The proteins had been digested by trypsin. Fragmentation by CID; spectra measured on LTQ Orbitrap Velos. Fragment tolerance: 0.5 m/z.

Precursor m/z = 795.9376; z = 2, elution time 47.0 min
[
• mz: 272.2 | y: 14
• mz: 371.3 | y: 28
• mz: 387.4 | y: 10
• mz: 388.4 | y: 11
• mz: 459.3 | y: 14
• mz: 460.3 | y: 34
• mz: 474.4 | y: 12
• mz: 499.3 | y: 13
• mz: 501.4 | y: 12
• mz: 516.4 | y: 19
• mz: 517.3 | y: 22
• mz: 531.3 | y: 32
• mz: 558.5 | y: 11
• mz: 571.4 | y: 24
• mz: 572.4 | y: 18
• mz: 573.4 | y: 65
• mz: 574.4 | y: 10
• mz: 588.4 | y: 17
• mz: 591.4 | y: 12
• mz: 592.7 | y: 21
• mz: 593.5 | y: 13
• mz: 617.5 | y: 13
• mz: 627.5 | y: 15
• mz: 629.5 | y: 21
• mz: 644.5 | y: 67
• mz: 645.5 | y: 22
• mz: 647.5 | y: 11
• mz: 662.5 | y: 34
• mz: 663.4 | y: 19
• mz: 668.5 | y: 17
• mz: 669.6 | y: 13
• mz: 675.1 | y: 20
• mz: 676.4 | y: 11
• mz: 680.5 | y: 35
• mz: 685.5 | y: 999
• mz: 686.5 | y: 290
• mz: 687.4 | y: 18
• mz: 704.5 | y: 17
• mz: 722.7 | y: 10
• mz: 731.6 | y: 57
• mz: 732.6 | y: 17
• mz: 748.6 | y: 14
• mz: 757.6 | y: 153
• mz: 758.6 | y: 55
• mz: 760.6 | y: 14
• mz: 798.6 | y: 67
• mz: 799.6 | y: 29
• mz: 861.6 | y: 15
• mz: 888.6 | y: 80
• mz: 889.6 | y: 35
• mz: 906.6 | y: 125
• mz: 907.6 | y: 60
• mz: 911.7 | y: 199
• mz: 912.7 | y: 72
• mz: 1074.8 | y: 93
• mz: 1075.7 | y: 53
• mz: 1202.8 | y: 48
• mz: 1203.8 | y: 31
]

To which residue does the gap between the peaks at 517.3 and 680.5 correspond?
For a gap of 163.2, the match is tyrosine (Y), with residue mass 163.1.

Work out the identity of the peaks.
387.4 y3+ +VIR
685.5 y6+ +PNS
798.6 y7+ +L
911.7 y8+ +L
1074.8 y9+ +Y
1202.8 y10+ +Q
517.3 b5+
680.5 b6+ +Y
906.6 b8+ +LL
571.4 y5-NH3+
371.3 b4-H2O+
662.5 b6-H2O+
888.6 b8-H2O+
686.5 y6+ isotope
799.6 y7+ isotope
907.6 b8+ isotope
912.7 y8+ isotope
1075.7 y9+ isotope
1203.8 y10+ isotope

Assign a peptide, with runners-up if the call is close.
AMSVQYLLPNSVIR
Estimated probability: 99%

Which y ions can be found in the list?
y3, y6, y7, y8, y9 and y10.

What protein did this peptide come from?
Nicotinamide/nicotinic acid mononucleotide adenylyltransferase 1 (NMA1, Q06178), residues 365 to 378.

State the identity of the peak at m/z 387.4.
The ion observed at m/z 387.4 is y3+. It represents the last 3 residues (VIR), charge 1+.

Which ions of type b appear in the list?
b5, b6 and b8.